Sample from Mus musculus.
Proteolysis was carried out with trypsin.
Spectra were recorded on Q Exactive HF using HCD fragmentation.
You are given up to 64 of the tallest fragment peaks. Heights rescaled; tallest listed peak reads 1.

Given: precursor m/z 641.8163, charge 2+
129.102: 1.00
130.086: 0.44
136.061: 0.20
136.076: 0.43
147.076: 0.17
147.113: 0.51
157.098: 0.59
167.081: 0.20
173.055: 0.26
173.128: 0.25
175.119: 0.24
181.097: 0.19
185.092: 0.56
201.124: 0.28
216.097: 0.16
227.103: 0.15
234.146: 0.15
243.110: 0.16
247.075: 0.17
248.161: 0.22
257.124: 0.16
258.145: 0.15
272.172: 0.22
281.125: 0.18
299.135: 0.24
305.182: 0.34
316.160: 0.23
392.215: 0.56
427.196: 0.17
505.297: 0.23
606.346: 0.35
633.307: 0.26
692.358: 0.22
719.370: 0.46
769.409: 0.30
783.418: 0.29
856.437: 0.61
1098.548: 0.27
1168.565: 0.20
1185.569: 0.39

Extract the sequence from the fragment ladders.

Precursor m/z 641.8163, charge 2+, neutral mass 1281.618 Da.

From a start of water plus a proton (19.018), the y ions read from the C-terminal end:
y1 147.113: +128.095 = K
y2 248.161: +101.048 = T
y3 305.182: +57.021 = G
y4 392.215: +87.033 = S
y5 505.297: +113.082 = L/I
y6 606.346: +101.049 = T
y7 769.409: +163.063 = Y
y8 856.437: +87.028 = S
y10 1098.548: +242.111 = perhaps E + L/I, or N + Q (order unknown)
y11 1185.569: +87.021 = S
MH+ exceeds the last y ion by 97.06, corresponding to P

Beginning at a proton (1.007), read the b ions from the N-terminus:
b2 185.092: +184.085 = perhaps P + S (order unknown)
b3 299.135: +114.043 = N
b4 427.196: +128.061 = Q

Match = PSNQSYTLSGTK, mass (calc.) = 1281.620 Da. These steps cannot tell L from I.

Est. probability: 0.99
Annotated peaks: {"y1-H2O+": 129.10, "y1-NH3+": 130.09, "immonium Y": 136.08, "y1+": 147.11, "a2+": 157.10, "b2-H2O+": 167.08, "int(LS-CO)": 173.13, "b2+": 185.09, "int(LS)": 201.12, "int(QS)": 216.10, "int(NQ)": 243.11, "y2+": 248.16, "int(LSG)": 258.15, "b3-H2O+": 281.13, "b3+": 299.14, "y3+": 305.18, "y4+": 392.22, "b4+": 427.20, "y5+": 505.30, "y6+": 606.35, "precursor-NH3++": 633.31, "y7+": 769.41, "y8+": 856.44, "y10+": 1098.55, "y11+": 1185.57}